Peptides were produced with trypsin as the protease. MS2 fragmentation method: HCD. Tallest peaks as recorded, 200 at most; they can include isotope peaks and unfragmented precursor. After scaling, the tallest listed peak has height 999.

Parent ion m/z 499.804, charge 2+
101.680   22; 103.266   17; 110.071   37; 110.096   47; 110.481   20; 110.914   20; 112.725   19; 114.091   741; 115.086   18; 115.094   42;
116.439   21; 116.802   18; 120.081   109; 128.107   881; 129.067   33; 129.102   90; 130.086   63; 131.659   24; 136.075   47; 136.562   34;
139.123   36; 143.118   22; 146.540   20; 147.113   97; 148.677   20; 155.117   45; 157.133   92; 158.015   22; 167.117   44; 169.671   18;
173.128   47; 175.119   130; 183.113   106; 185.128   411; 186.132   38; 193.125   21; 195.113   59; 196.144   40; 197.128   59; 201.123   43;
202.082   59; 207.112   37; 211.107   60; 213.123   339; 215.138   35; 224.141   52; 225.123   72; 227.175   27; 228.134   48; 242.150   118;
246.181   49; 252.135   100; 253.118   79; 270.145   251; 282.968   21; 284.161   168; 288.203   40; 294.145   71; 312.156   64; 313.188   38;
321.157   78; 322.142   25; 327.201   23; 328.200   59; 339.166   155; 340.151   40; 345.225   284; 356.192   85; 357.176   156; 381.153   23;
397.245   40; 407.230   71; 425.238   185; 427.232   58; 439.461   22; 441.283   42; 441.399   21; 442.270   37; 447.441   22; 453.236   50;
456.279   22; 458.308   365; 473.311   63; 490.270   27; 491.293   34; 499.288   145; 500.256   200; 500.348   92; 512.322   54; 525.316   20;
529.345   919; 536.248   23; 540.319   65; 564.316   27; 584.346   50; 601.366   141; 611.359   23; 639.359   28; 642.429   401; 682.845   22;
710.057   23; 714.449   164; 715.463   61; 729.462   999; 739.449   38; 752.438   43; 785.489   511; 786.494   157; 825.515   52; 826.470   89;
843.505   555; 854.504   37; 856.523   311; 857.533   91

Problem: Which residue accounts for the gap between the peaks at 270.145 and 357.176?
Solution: Peak-to-peak difference 87.031; matches serine (S), residue mass 87.032.

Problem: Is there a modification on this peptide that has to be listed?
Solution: Yes, the peptide is modified: acetylation on the N-terminus.

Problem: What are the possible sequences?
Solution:
#1 [Acetyl]-LNSLAIGLR, 99%

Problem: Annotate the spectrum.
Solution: y1 (175.119) | y2 (288.203) | y3 (345.225) | y4 (458.308) | y5 (529.345) | y6 (642.429) | y7 (729.462) | y8 (843.505) | b2 (270.145) | b3 (357.176) | y3-NH3 (328.200) | y4-NH3 (441.283) | y5-NH3 (512.322) | y8-NH3 (826.470) | b2-H2O (252.135) | b2-NH3 (253.118) | b3-H2O (339.166) | b3-NH3 (340.151) | b4-NH3 (453.236) | a1 (128.107) | a2 (242.150) | parent-NH3(2+) (491.293) | internal-LA-CO (157.133) | internal-SL-CO (173.128) | internal-SL-H2O (183.113) | internal-LA (185.128) | internal-SL (201.123) | internal-NS (202.082) | internal-LA 13C (186.132)

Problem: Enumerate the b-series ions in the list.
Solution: b2 and b3.

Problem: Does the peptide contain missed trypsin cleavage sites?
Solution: No missed cleavages.